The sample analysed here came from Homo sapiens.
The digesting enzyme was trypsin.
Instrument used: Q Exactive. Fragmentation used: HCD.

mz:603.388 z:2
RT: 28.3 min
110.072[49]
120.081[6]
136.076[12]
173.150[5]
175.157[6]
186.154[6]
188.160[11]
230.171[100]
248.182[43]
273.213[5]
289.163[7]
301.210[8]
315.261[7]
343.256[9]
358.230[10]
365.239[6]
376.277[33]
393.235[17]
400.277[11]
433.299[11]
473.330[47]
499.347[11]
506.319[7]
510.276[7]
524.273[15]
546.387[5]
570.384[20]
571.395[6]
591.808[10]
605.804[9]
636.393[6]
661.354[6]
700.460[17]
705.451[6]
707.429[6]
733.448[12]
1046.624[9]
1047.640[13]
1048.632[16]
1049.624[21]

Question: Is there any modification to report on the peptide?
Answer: The answer is yes: a TMT 6/10/11-plex tag on the N-terminus and a TMT 6/10/11-plex tag on K7.

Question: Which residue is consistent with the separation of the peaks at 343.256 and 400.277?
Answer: Taking the difference yields 57.021, in agreement with glycine (G), residue mass 57.021.

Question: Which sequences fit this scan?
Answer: [+229.1629]-LGVAYPK[+229.1629], probability 0.99

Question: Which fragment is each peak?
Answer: 136.08 immonium Y, 230.17 whole tag, 315.26 a_1, 343.26 b_1, 376.28 y_1, 400.28 b_2, 473.33 y_2, 499.35 b_3, 570.38 b_4, 636.39 y_3, 705.45 a_5, 707.43 y_4, 733.45 b_5

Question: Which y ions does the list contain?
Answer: y1, y2, y3 and y4.

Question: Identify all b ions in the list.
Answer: b1, b2, b3, b4 and b5.

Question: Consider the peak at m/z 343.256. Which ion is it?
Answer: The ion b_1 accounts for m/z 343.256: the first residue (L), charge 1+.